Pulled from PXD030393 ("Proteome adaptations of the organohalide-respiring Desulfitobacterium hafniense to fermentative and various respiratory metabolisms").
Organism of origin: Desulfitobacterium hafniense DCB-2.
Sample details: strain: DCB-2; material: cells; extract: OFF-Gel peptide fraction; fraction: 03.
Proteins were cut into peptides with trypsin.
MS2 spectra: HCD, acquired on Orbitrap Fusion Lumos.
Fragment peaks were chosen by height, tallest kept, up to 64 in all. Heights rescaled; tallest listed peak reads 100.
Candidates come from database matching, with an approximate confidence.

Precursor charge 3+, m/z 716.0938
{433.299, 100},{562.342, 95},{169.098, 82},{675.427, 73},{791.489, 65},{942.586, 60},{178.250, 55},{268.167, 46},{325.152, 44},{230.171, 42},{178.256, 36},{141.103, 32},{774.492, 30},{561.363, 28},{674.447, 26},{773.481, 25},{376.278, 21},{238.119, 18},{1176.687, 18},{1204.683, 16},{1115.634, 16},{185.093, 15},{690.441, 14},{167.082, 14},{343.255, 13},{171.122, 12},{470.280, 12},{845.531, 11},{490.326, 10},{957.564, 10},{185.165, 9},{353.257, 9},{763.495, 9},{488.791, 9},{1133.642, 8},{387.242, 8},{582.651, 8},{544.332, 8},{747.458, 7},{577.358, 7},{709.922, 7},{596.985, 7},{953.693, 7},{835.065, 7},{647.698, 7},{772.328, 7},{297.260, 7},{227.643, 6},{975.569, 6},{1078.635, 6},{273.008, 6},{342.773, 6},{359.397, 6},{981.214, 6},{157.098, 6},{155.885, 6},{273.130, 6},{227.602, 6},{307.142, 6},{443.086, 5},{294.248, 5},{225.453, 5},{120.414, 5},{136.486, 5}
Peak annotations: none made
Best candidate: no confident match
Observed mass: 2145.260 Da